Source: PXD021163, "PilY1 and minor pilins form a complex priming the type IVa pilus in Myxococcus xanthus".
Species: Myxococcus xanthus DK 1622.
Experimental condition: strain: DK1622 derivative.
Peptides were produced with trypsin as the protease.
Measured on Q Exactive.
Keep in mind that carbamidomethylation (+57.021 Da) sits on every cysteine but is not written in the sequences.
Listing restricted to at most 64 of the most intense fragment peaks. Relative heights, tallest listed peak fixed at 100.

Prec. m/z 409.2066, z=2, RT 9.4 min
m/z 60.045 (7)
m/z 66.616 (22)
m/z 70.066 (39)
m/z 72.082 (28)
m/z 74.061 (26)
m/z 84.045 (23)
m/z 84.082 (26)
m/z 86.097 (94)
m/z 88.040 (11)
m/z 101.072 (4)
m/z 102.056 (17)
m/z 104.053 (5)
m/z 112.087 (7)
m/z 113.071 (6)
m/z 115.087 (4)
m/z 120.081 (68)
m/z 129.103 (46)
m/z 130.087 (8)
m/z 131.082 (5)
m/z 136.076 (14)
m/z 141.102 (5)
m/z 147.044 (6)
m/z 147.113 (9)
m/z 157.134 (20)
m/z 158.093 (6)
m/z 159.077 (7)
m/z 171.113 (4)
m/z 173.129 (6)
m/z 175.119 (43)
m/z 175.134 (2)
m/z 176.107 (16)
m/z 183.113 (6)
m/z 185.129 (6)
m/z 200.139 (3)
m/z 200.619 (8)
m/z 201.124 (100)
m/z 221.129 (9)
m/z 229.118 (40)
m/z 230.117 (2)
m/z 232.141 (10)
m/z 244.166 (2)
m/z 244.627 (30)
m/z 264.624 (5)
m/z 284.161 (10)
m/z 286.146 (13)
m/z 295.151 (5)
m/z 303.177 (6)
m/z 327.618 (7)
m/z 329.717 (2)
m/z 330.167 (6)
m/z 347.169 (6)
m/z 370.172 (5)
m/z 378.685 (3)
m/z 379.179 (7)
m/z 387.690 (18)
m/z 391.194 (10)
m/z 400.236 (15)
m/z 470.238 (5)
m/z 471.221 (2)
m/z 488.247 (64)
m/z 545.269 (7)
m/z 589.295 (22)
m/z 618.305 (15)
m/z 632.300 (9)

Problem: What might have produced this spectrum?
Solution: DLTPTDR
Probability: 0.85

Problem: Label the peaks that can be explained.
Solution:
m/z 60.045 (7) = ?
m/z 66.616 (22) = ?
m/z 70.066 (39) = imm P
m/z 72.082 (28) = ?
m/z 74.061 (26) = imm T
m/z 84.045 (23) = ?
m/z 84.082 (26) = ?
m/z 86.097 (94) = imm L/I
m/z 88.040 (11) = a1
m/z 101.072 (4) = ?
m/z 102.056 (17) = ?
m/z 104.053 (5) = ?
m/z 112.087 (7) = imm R-NH3
m/z 113.071 (6) = ?
m/z 115.087 (4) = ?
m/z 120.081 (68) = ?
m/z 129.103 (46) = ?
m/z 130.087 (8) = ?
m/z 131.082 (5) = ?
m/z 136.076 (14) = ?
m/z 141.102 (5) = ?
m/z 147.044 (6) = ?
m/z 147.113 (9) = ?
m/z 157.134 (20) = ?
m/z 158.093 (6) = y1-NH3
m/z 159.077 (7) = ?
m/z 171.113 (4) = ?
m/z 173.129 (6) = ?
m/z 175.119 (43) = y1
m/z 175.134 (2) = ?
m/z 176.107 (16) = ?
m/z 183.113 (6) = ?
m/z 185.129 (6) = ?
m/z 200.139 (3) = ?
m/z 200.619 (8) = ?
m/z 201.124 (100) = a2
m/z 221.129 (9) = ?
m/z 229.118 (40) = b2
m/z 230.117 (2) = ?
m/z 232.141 (10) = ?
m/z 244.166 (2) = ?
m/z 244.627 (30) = y4²⁺
m/z 264.624 (5) = ?
m/z 284.161 (10) = ?
m/z 286.146 (13) = y5-H2O²⁺
m/z 295.151 (5) = y5²⁺
m/z 303.177 (6) = ?
m/z 327.618 (7) = ?
m/z 329.717 (2) = ?
m/z 330.167 (6) = b3
m/z 347.169 (6) = ?
m/z 370.172 (5) = ?
m/z 378.685 (3) = ?
m/z 379.179 (7) = ?
m/z 387.690 (18) = ?
m/z 391.194 (10) = y3
m/z 400.236 (15) = ?
m/z 470.238 (5) = y4-H2O
m/z 471.221 (2) = y4-NH3
m/z 488.247 (64) = y4
m/z 545.269 (7) = ?
m/z 589.295 (22) = y5
m/z 618.305 (15) = ?
m/z 632.300 (9) = ?

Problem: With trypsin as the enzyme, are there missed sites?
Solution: No missed sites.

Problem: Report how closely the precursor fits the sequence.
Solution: The theoretical m/z is 409.2061, which gives an error of +1.1 ppm.

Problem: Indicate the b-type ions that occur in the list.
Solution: b2 and b3.